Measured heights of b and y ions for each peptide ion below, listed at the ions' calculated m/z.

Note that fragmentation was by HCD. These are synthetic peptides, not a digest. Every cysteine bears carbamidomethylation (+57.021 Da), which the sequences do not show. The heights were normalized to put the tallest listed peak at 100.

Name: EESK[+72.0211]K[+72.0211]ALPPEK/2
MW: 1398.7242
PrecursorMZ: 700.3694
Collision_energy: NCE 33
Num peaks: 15
147.113 6 y1+
259.092 10 b2+
276.155 3 y2+
373.208 18 y3+
470.261 100 y4+
527.811 2 y8++
546.241 1 b4+
571.327 1 y9++
583.345 8 y5+
654.382 13 y6+
817.394 2 b6+
854.498 13 y7+
930.478 1 b7+
1054.614 2 y8+
1141.646 6 y9+

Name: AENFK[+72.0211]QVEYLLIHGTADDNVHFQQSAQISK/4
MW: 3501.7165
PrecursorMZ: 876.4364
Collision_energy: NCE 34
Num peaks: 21
147.113 89 y1+
201.087 91 b2+
234.145 60 y2+
315.130 55 b3+
347.229 33 y3+
462.198 32 b4+
475.287 15 y4+
587.304 25 y10++
662.314 26 b5+
790.373 19 b6+
844.405 17 y15++
889.474 22 y8+
923.440 100 y17++
991.969 85 y18++
1036.542 56 y9+
1048.511 39 y19++
1090.534 24 b28+++
1105.053 24 y20++
1119.544 19 b29+++
1173.601 49 y10+
1357.183 20 y24++

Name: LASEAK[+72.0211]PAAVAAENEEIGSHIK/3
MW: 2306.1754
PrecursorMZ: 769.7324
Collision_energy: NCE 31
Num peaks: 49
147.113 13 y1+
185.128 44 b2+
199.132 1 y3++
260.197 5 y2+
272.160 37 b3+
327.700 1 y6++
336.682 1 b6++
397.256 6 y3+
401.203 14 b4+
420.727 10 b8++
456.245 6 b9++
456.743 4 y8++
472.240 14 b5+
484.288 10 y4+
505.779 7 b10++
513.764 2 y9++
541.298 29 b11++
541.309 29 y5+
578.286 2 y10++
613.804 7 y11++
649.323 8 y12++
654.393 15 y6+
672.356 15 b6+
698.857 1 y13++
734.376 8 y14++
762.881 1 b15++
769.409 100 b7+
769.894 15 y15++
783.436 12 y7+
818.420 76 y16++
840.446 4 b8+
911.483 15 b9+
912.479 21 y8+
918.479 16 y17++
953.997 7 y18++
1010.552 9 b10+
1026.521 23 y9+
1062.034 3 y20++
1081.589 1 b11+
1097.553 1 y21++
1155.564 20 y10+
1226.601 34 y11+
1281.668 1 b13+
1297.638 35 y12+
1396.707 11 y13+
1467.744 7 y14+
1538.781 2 y15+
1635.834 14 y16+
1835.950 1 y17+